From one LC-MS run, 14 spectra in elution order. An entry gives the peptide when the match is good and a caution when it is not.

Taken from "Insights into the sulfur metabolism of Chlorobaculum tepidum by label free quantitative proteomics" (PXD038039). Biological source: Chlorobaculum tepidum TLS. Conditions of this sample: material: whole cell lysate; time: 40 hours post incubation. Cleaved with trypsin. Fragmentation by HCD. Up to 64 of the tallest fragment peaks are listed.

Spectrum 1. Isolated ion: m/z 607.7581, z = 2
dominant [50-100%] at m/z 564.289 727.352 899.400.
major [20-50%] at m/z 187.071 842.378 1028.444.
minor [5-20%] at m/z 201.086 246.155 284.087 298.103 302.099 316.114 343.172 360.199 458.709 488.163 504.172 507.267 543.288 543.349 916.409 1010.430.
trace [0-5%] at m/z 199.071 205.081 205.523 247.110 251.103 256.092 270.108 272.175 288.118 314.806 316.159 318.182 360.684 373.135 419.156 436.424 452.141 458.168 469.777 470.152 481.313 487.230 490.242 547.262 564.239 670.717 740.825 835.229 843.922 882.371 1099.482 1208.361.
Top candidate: N[+0.9840]AEGDYGFNAR (confident)
Modifications: deamidation on N1 | Matched intensity: 83%
Marked peaks: 246.155 [y2], 360.199 [y3], 507.267 [y4], 564.289 [y5], 727.352 [y6], 842.378 [y7], 899.400 [y8], 1028.444 [y9], 1099.482 [y10], 187.071 [b2], 316.114 [b3], 373.135 [b4], 488.163 [b5], 343.172 [y3-NH3], 490.242 [y4-NH3], 547.262 [y5-NH3], 882.371 [y8-NH3], 1010.430 [y9-H2O], 298.103 [b3-H2O], 470.152 [b5-H2O], 288.118 [a3], 201.086 [int(AE)], 284.087 [int(EGD-H2O)], 302.099 [int(EGD)]

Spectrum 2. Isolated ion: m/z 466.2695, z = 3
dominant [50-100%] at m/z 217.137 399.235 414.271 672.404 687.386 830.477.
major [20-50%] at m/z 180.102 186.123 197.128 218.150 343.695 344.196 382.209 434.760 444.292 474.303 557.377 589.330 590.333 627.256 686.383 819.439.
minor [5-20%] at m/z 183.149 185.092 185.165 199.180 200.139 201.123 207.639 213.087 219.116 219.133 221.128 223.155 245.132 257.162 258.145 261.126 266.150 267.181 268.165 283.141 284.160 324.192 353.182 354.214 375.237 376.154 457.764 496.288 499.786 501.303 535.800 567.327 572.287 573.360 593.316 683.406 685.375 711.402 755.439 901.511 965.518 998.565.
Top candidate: GKVNPAFS[-18.0106]LSPVAK (probable)
Modifications: dehydration on S8 | Matched intensity: 35%
Marked peaks: 218.150 [y2], 414.271 [y4], 207.639 [y4(2+)], 501.303 [y5], 683.406 [y7], 830.477 [y8], 901.511 [y9], 998.565 [y10], 499.786 [y10(2+)], 186.123 [b2], 399.235 [b4], 496.288 [b5], 567.327 [b6], 590.333 [b12(2+)], 200.139 [y2-H2O], 201.123 [y2-NH3], 267.181 [b3-H2O], 268.165 [b3-NH3], 382.209 [b4-NH3], 965.518 [b10-H2O], 266.150 [int(SPV-H2O)], 283.141 [int(NPA)], 284.160 [int(SPV)]

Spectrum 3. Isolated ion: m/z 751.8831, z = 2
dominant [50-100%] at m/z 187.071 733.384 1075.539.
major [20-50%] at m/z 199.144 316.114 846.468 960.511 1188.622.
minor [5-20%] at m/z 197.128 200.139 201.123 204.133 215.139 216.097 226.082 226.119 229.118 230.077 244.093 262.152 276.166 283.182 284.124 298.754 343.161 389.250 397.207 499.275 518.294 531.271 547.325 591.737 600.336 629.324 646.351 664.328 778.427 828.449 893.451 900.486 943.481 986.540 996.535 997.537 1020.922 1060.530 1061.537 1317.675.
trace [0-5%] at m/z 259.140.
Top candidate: GEEINNLSQELTR (probable)
Modifications: none | Matched intensity: 46%
Marked peaks: 276.166 [y2], 389.250 [y3], 518.294 [y4], 646.351 [y5], 733.384 [y6], 846.468 [y7], 960.511 [y8], 187.071 [b2], 316.114 [b3], 259.140 [y2-NH3], 629.324 [y5-NH3], 828.449 [y7-H2O], 943.481 [y8-NH3], 197.128 [int(LT-H2O)], 201.123 [int(LS)], 215.139 [int(LT)], 216.097 [int(SQ)]

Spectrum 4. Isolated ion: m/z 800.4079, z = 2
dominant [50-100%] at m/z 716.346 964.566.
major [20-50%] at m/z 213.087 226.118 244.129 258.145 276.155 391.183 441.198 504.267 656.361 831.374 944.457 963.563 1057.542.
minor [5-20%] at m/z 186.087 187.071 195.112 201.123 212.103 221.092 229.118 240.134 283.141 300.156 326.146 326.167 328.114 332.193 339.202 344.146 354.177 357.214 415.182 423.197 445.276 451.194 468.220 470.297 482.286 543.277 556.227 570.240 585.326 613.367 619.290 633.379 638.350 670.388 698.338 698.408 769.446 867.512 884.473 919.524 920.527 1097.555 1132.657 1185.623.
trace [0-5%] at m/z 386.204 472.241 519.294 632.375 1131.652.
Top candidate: ADIDKLIDPDIDEK (confident)
Modifications: none | Matched intensity: 60%
Marked peaks: 276.155 [y2], 391.183 [y3], 504.267 [y4], 619.290 [y5], 716.346 [y6], 831.374 [y7], 944.457 [y8], 1057.542 [y9], 187.071 [b2], 300.156 [b3], 415.182 [b4], 543.277 [b5], 656.361 [b6], 769.446 [b7], 884.473 [b8], 258.145 [y2-H2O], 698.338 [y6-H2O], 638.350 [b6-H2O], 201.123 [int(DI-CO)], 213.087 [int(DP)], 229.118 [int(DI)], 244.129 [int(DK)], 328.114 [int(DPD)], 344.146 [int(DID)], 357.214 [int(IDK)], 441.198 [int(IDPD)], 470.297 [int(IDKL)], 472.241 [int(DIDK)], 570.240 [int(PDIDE)]

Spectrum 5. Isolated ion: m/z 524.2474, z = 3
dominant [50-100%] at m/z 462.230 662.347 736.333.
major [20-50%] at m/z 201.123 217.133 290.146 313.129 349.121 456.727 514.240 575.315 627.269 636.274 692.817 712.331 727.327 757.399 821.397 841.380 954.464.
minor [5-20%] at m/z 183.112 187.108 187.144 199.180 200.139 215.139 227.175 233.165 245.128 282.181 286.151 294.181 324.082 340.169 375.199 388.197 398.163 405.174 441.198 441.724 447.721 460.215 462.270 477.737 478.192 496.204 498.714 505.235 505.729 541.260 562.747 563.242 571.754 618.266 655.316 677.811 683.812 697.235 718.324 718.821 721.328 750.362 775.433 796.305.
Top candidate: VSIEDDVISISAER, carrying a calcium ion in place of two protons (+37.947 Da) at an undetermined site (probable)
Marked peaks: 375.199 [y3], 462.230 [y4], 575.315 [y5], 662.347 [y6], 775.433 [y7], 514.240 [y9(2+)], 571.754 [y10(2+)], 636.274 [y11(2+)], 692.817 [y12(2+)], 736.333 [y13(2+)], 187.108 [b2], 697.235 [b6], 796.305 [b7], 286.151 [y2-H2O], 505.235 [y9-H2O(2+)], 505.729 [y9-NH3(2+)], 562.747 [y10-H2O(2+)], 563.242 [y10-NH3(2+)], 627.269 [y11-H2O(2+)], 683.812 [y12-H2O(2+)], 727.327 [y13-H2O(2+)], 282.181 [b3-H2O], 183.112 [int(SI-H2O)], 201.123 [int(SI)]

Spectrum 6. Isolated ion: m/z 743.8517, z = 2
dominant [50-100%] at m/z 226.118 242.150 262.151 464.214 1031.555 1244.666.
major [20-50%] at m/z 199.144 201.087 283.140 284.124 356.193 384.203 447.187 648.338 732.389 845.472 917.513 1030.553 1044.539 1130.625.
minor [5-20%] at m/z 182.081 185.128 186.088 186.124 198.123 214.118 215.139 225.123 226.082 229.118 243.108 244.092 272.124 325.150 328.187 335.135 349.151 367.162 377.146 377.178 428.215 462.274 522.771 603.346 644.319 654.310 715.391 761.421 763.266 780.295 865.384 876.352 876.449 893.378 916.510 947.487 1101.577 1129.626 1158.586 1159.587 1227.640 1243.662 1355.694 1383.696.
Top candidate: NGYANNYLIPQGY (likely)
Marked peaks: 182.081 [y1], 367.162 [y3], 464.214 [y4], 335.135 [b3], 349.151 [y3-H2O], 447.187 [y4-NH3], 780.295 [b7-NH3], 893.378 [b8-NH3]

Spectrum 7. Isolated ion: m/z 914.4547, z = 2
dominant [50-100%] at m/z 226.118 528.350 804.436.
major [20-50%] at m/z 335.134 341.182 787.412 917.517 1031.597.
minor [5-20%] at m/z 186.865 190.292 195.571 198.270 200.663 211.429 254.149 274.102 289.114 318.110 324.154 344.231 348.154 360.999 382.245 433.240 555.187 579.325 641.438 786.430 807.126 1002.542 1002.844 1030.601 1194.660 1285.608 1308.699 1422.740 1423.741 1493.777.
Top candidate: NGYANN[+0.9840]YLIPQGYAIR (possible)
Marked peaks: 579.325 [y5], 804.436 [y7], 917.517 [y8], 1030.601 [y9], 1308.699 [y11], 1422.740 [y12], 1493.777 [y13], 335.134 [b3], 787.412 [y7-NH3], 318.110 [b3-NH3], 1031.597 [y9 13C], 1423.741 [y12 13C]

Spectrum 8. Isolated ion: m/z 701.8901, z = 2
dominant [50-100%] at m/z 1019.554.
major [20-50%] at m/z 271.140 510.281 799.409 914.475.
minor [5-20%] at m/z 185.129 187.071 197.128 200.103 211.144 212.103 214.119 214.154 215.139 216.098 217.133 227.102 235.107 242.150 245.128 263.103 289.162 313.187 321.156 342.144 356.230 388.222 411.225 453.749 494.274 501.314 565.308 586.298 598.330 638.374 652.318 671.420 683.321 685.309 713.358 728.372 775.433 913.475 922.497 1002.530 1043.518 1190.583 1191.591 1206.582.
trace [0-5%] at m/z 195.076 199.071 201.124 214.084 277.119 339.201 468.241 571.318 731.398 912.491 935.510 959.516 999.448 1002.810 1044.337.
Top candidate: AAAGIPFHHLVGGR (confident)
Modifications: none | Matched intensity: 43%
Marked peaks: 289.162 [y3], 501.314 [y5], 638.374 [y6], 775.433 [y7], 388.222 [y7(2+)], 922.497 [y8], 1019.554 [y9], 510.281 [y9(2+)], 214.119 [b3], 271.140 [b4], 1002.530 [y9-NH3], 200.103 [int(AAG)], 242.150 [int(AGI)], 313.187 [int(AAGI)], 339.201 [int(AGIP)], 731.398 [int(PFHHLV)]

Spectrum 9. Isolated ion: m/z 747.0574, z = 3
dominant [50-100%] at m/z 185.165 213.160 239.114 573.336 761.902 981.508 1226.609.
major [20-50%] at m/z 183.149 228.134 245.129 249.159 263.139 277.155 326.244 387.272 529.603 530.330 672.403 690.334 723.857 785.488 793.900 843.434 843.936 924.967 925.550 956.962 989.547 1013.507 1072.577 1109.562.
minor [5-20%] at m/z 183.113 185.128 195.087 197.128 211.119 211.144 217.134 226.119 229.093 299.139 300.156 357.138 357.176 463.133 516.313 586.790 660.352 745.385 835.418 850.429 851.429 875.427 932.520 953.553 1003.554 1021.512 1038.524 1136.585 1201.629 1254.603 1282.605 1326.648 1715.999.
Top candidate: LVLYYPQEIGRNM[+15.9949]DEILR at M+1 (probable)
Modifications: oxidation on M13 | Matched intensity: 34%
Marked peaks: 530.330 [y4], 793.900 [y13(2+)], 875.427 [y14(2+)], 956.962 [y15(2+)], 1013.507 [y16(2+)], 213.160 [b2], 326.244 [b3], 761.902 [y13-CH4SO(2+)], 843.434 [y14-CH4SO(2+)], 924.967 [y15-CH4SO(2+)], 981.508 [y16-CH4SO(2+)], 185.165 [a2], 843.936 [y14-CH4SO(2+) 13C]

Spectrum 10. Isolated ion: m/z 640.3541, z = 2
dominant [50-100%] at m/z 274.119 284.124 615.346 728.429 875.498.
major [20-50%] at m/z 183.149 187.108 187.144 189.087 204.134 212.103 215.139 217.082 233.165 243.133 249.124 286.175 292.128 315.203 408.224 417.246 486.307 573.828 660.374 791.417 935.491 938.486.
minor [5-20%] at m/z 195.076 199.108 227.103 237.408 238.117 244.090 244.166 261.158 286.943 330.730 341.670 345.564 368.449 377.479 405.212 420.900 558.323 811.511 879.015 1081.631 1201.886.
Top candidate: GSFIFLGPTGVGK (confident)
Modifications: none | Matched intensity: 35%
Marked peaks: 204.134 [y2], 558.323 [y6], 615.346 [y7], 728.429 [y8], 875.498 [y9], 292.128 [b3], 405.212 [b4], 187.108 [y2-NH3], 286.175 [y3-NH3], 274.119 [b3-H2O], 408.224 [int(FIF)]

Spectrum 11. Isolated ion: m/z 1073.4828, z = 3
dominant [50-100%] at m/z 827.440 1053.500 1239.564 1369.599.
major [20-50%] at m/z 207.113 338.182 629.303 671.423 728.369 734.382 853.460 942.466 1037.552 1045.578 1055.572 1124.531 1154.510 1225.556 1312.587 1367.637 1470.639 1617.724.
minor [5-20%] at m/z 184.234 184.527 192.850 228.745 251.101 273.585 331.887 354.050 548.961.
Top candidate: LRDVSYFGDADQFSFTGSAD[-18.0106]DDVVYQYR (possible); or LRDVSYFGDADQFSFTGSADD[-18.0106]DVVYQYR (possible)
Marked peaks under the best match: 338.182 [y2], 629.303 [y4], 728.369 [y5], 827.440 [y6], 942.466 [y7], 1154.510 [y9], 1225.556 [y10], 1312.587 [y11], 1369.599 [y12], 1470.639 [y13], 1617.724 [y14], 734.382 [b6], 1053.500 [b9], 1124.531 [b10], 1239.564 [b11], 251.101 [int(SY)]

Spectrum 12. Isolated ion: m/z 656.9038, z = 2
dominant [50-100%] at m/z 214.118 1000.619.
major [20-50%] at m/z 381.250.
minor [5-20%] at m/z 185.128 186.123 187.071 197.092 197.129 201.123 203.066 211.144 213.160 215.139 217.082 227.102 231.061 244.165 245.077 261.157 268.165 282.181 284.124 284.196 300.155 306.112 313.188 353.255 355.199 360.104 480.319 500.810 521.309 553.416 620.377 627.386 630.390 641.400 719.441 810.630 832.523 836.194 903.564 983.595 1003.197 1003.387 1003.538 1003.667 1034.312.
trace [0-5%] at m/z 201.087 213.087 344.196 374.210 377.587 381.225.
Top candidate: VNVPALVVFLNK (confident)
Modifications: none | Matched intensity: 63%
Marked peaks: 261.157 [y2], 521.309 [y4], 620.377 [y5], 719.441 [y6], 832.523 [y7], 903.564 [y8], 1000.619 [y9], 500.810 [y9(2+)], 214.118 [b2], 313.188 [b3], 983.595 [y9-NH3], 197.092 [b2-NH3], 186.123 [a2], 185.128 [int(AL)], 197.129 [int(VP)], 213.160 [int(LV)], 268.165 [int(VPA)], 282.181 [int(PAL)], 284.196 [int(ALV)], 381.250 [int(VPAL)], 480.319 [int(PALVV)], 627.386 [int(PALVVF)]

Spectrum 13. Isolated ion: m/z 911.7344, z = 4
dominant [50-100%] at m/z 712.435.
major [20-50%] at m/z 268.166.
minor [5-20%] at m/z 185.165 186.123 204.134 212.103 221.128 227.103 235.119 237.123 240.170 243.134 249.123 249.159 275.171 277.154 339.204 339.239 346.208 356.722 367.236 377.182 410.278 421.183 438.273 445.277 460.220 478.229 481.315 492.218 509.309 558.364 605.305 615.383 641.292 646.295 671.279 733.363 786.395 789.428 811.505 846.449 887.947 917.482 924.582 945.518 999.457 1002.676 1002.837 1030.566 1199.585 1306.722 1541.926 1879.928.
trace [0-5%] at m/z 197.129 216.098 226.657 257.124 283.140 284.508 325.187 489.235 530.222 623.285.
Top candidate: TFQTYAGQTNSDVYLLALPHGEALQLVPGIVAAGK at M+1 (probable)
Modifications: none | Matched intensity: 63%
Marked peaks: 204.134 [y2], 275.171 [y3], 346.208 [y4], 445.277 [y5], 558.364 [y6], 615.383 [y7], 712.435 [y8], 356.722 [y8(2+)], 811.505 [y9], 924.582 [y10], 249.123 [b2], 377.182 [b3], 478.229 [b4], 641.292 [b5], 186.123 [y2-H2O], 460.220 [b4-H2O], 623.285 [b5-H2O], 221.128 [a2], 197.129 [int(VP)], 216.098 [int(TN)], 235.119 [int(PH)], 249.159 [int(YL-CO)], 257.124 [int(AGQ)], 268.166 [int(PGI)], 277.154 [int(YL)], 367.236 [int(LVPG)], 421.183 [int(PHGE)], 438.273 [int(QLVP)], 492.218 [int(PHGEA)], 509.309 [int(PGIVAA)], 605.305 [int(PHGEAL)]

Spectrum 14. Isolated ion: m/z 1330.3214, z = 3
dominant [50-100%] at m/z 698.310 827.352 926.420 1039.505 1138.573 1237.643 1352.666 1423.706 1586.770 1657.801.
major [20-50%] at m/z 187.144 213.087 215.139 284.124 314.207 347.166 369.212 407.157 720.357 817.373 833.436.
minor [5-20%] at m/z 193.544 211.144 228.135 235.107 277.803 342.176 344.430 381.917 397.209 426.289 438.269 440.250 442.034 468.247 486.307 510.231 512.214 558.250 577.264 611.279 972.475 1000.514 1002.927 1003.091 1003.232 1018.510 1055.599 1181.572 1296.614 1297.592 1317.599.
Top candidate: TLVFSGDLGQYDSPILNNPDAIAYADVVLVESTYGDR at M+1 (probable)
Modifications: none | Matched intensity: 81%
Marked peaks: 347.166 [y3], 510.231 [y4], 611.279 [y5], 698.310 [y6], 827.352 [y7], 926.420 [y8], 1039.505 [y9], 1138.573 [y10], 1237.643 [y11], 1352.666 [y12], 1423.706 [y13], 1586.770 [y14], 1657.801 [y15], 215.139 [b2], 314.207 [b3], 720.357 [b7], 833.436 [b8], 1181.572 [b11], 1296.614 [b12], 1000.514 [b10-H2O], 187.144 [a2], 211.144 [int(PI)], 213.087 [int(PD)], 228.135 [int(LN)], 235.107 [int(FS)], 284.124 [int(PDA)], 342.176 [int(LNN)], 397.209 [int(PDAI)], 407.157 [int(QYD)], 438.269 [int(PILN)], 468.247 [int(PDAIA)]